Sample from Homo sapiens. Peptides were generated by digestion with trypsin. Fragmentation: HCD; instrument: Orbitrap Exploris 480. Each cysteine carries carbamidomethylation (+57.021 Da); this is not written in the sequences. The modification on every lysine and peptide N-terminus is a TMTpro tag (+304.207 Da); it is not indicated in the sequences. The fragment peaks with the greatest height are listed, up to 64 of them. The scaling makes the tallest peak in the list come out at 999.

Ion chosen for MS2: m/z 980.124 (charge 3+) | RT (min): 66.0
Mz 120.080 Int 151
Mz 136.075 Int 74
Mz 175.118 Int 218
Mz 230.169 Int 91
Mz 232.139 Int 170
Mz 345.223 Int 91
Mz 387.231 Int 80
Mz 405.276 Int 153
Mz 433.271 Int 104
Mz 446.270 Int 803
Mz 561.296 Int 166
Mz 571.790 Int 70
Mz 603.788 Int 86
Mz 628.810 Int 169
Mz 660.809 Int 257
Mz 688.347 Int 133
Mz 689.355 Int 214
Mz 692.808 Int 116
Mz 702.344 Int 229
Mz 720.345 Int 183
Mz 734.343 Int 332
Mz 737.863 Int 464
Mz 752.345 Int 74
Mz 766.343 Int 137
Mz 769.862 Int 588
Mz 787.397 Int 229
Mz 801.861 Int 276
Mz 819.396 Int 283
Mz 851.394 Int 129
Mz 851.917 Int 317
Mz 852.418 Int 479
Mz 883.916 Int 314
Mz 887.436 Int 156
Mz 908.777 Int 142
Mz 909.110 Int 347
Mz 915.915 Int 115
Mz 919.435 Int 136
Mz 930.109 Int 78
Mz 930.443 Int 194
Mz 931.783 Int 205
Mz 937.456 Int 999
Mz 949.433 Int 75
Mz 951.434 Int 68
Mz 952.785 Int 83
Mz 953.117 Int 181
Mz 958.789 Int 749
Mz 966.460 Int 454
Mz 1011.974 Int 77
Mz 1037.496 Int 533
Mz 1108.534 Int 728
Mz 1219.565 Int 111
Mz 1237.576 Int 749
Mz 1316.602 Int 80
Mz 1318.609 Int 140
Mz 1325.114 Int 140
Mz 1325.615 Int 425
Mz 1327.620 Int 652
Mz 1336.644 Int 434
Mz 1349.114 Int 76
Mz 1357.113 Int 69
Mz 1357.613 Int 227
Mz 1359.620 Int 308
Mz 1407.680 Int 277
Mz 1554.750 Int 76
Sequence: QM[+15.9949]REM[+15.9949]EENFAVEAANYQDTIGR (confident)
Theoretical neutral mass: 2937.3558 Da | Share of listed intensity explained: 47% | Bond coverage: 15 of 21 | Protein: Vimentin (VIM, P08670)
Peak annotations: y1 = 175.118; y2 = 232.139; y3 = 345.223; y4 = 446.270; y5 = 561.296; y6 = 689.355; y7 = 852.418; y8 = 966.460; y9 = 1037.496; y10 = 1108.534; y11 = 1237.576; y12 = 1336.644; y13 = 1407.680; y14 = 1554.750; b1 = 433.271; b8++ = 692.808; b9++ = 766.343; b10++ = 801.861; b11++ = 851.394; b12++ = 915.915; b13++ = 951.434; y8-NH3 = 949.433; y11-H2O = 1219.565; a1 = 405.276; parent-CH4SO+++ = 958.789; Imm-F = 120.080; Imm-Y = 136.075